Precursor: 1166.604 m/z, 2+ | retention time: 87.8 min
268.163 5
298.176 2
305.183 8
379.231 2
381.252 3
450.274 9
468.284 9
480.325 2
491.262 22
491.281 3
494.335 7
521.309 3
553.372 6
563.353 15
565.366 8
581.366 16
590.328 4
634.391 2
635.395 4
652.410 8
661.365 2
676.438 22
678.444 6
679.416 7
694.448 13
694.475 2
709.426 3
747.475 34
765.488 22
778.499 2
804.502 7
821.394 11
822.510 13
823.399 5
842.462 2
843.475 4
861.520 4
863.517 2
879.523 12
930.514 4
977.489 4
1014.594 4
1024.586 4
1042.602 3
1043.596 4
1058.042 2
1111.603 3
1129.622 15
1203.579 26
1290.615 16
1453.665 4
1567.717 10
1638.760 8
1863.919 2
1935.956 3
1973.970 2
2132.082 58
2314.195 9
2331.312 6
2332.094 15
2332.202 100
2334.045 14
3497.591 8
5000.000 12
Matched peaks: y3+ +SAK = 305.183, y4+ +W = 491.262, y5+ +V = 590.328, y6+ +A = 661.365, y7+ +C[+57.0215] = 821.394, y9+ +GV = 977.489, y11+ +PE = 1203.579, y12+ +S = 1290.615, y13+ +Y = 1453.665, y15+ +GG = 1567.717, y16+ +A = 1638.760, y19+ +ALL = 1935.956, y21+ +PV = 2132.082, b3+ +SIP = 298.176, b5+ +VA = 468.284, b6+ +L = 581.366, b7+ +L = 694.448, b8+ +A = 765.488, b9+ +G = 822.510, b10+ +G = 879.523, b11+ +Y = 1042.602, b12+ +S = 1129.622, y21-NH3++ = 1058.042, b4-H2O+ = 379.231, b5-H2O+ = 450.274, b6-H2O+ = 563.353, b7-H2O+ = 676.438, b8-H2O+ = 747.475, b9-H2O+ = 804.502, b10-H2O+ = 861.520, b11-H2O+ = 1024.586, b12-H2O+ = 1111.603, a6+ = 553.372, a11+ = 1014.594, p+ = 2332.202, int PVA = 268.163, int IPVA = 381.252, int PVALL = 494.335
Top hit: SIPVALLAGGYSPEGVC[+57.0215]AVWSAK (confidence 0.99)
Matched intensity: 79% | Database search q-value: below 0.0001 | Precursor neutral mass: 2331.193 Da | Stretches of unproven order: S1-I2, P13-E14, G15-V16, S21-K23

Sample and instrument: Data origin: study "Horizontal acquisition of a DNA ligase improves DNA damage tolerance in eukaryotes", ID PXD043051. Sample organism: Adineta vaga. The sample: material: whole animal soluble protein extract. The proteins were cleaved with trypsin. Mass spectrometer used: timsTOF Pro.